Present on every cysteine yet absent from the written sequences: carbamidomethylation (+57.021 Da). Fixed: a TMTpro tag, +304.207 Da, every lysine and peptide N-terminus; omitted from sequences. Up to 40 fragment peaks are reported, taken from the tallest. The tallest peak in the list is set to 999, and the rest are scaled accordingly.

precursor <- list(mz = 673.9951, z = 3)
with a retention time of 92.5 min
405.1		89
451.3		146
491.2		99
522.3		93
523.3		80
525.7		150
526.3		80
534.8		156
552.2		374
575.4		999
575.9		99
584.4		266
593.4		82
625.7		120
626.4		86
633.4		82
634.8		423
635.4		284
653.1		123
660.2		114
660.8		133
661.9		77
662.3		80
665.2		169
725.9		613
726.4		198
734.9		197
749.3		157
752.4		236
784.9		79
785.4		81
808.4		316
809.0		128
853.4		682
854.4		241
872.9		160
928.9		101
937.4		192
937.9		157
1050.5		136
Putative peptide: EVFEDGSVTSLFEEQ
Confidence: fairly confident
PTMs: only the fixed ones
Molecular formula: C83[13C]7H135N17[15N]2O33
Error: -0.5 ppm
Matched intensity: 66%
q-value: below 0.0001
Species: Streptomyces formicae
Observed mass: 2018.963 Da
Residues the ladder does not order: E1-S7
Ion assignments: 405.1 y3; 534.8 b7++; 552.2 y4; 575.4 b8-H2O++; 584.4 b8++; 634.8 b9++; 665.2 y5; 725.9 b11-H2O++; 734.9 b11++; 752.4 y6; 784.9 y14-H2O++; 808.4 b12++; 853.4 y7; 854.4 y7 isotope; 872.9 b13++; 937.4 b14++; 1050.5 b7-H2O

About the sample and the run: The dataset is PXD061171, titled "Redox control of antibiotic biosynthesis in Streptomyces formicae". Sample origin: Streptomyces formicae. The protein sample was treated with trypsin for digestion. Instrument = Orbitrap Eclipse; fragmentation = CID. MS2 resolution: low (0.5 m/z tolerance).